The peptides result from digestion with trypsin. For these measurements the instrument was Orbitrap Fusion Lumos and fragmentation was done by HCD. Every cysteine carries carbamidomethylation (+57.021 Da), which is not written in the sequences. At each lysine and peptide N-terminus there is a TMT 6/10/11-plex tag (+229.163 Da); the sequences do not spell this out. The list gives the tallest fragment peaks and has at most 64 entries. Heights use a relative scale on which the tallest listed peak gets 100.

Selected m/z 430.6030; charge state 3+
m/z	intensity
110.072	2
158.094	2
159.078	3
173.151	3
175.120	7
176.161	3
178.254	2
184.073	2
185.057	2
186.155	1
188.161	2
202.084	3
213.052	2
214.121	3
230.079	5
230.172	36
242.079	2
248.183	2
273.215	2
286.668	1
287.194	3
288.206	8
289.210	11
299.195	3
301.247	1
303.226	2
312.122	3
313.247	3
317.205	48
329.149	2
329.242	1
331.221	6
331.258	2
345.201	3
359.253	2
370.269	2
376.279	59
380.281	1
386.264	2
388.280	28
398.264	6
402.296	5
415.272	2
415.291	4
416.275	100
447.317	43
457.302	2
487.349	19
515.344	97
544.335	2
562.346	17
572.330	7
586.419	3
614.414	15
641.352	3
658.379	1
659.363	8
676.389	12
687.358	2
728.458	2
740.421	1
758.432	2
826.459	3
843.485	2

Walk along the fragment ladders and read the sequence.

The precursor has m/z 430.6030 and charge 3+, which gives a neutral mass of 1288.787 Da.

y-ion series, C-terminus onward, starting at 19.018 (water plus a proton):
y1 376.279: +357.261 = K(+229.16)
y2 447.317: +71.038 = A
y3 562.346: +115.029 = D
y4 676.389: +114.043 = N
Gap between the last y ion and the whole peptide (MH+): 613.41 = residues left unassigned

For the b series, read from the N-terminus and start from a proton (1.007):
b1 317.205: +316.198 = S with the terminal +229.16
b2 416.275: +99.070 = V
b3 515.344: +99.069 = V
b4 614.414: +99.070 = V
b5 728.458: +114.044 = N
b6 843.485: +115.027 = D
Final b -> MH+ less water: 428.30 = a gap that may be A + K(+229.16) (this step gives no order)

The matching peptide is SVVVNDAK; 1288.776 Da is its calculated mass.

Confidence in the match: 0.99
Fragment annotation:
202.084 → ND-CO internal
214.121 → VN internal
230.079 → ND internal
230.172 → intact tag
289.210 → a1
317.205 → b1
329.149 → VND internal
359.253 → y1-NH3
376.279 → y1
388.280 → a2
398.264 → b2-H2O
416.275 → b2
447.317 → y2
487.349 → a3
515.344 → b3
544.335 → y3-H2O
562.346 → y3
586.419 → a4
614.414 → b4
658.379 → y4-H2O
659.363 → y4-NH3
676.389 → y4
728.458 → b5
758.432 → y5-NH3
826.459 → b6-NH3
843.485 → b6